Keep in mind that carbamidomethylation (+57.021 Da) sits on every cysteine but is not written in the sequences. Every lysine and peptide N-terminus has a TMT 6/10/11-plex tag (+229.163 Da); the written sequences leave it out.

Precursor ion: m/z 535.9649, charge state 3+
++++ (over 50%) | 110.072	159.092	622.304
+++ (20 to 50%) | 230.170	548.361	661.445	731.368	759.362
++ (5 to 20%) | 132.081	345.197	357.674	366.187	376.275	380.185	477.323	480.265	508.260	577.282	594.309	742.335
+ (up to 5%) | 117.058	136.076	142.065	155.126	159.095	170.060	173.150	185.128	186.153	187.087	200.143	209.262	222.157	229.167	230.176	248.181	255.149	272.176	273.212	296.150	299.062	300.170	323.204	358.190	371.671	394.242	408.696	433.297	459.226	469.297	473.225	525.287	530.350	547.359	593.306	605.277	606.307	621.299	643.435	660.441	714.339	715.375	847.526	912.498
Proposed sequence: DYNHWLATK - near certain
Mods: only the fixed ones
Chemical formula: C69[13C]8H114N16[15N]2O19
Calculated monoisotopic mass: 1604.8717 Da
Mass error: +0.7 ppm
Intensity explained: 83%
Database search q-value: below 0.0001
Protein match: Carbamoyl-phosphate synthase [ammonia], mitochondrial (CPS1, P31327)
Residues: 139-147
Taxon: Homo sapiens
Order not fixed by the main ion series: none
Explained peaks: {"immonium H": 110.07, "immonium Y": 136.08, "immonium W": 159.09, "internal LA": 185.13, "whole tag": 230.17, "internal WL-CO": 272.18, "internal WL": 300.17, "b1": 345.20, "b4-NH3(2+)": 371.67, "y1": 376.28, "b4(2+)": 380.19, "b5(2+)": 473.23, "y2": 477.32, "a2": 480.27, "b2": 508.26, "y3-H2O": 530.35, "y3": 548.36, "a3": 594.31, "b3-NH3": 605.28, "b3": 622.30, "y4-H2O": 643.44, "y4": 661.45, "a4": 731.37, "b4-NH3": 742.34, "b4": 759.36, "y5": 847.53}

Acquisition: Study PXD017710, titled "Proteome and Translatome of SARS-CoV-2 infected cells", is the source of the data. The sample material stems from Homo sapiens. Experimental condition: run type: fraction series; material: cells; fraction: 6. Digestion was done with trypsin. Precursors were fragmented using HCD; instrument: Q Exactive HF.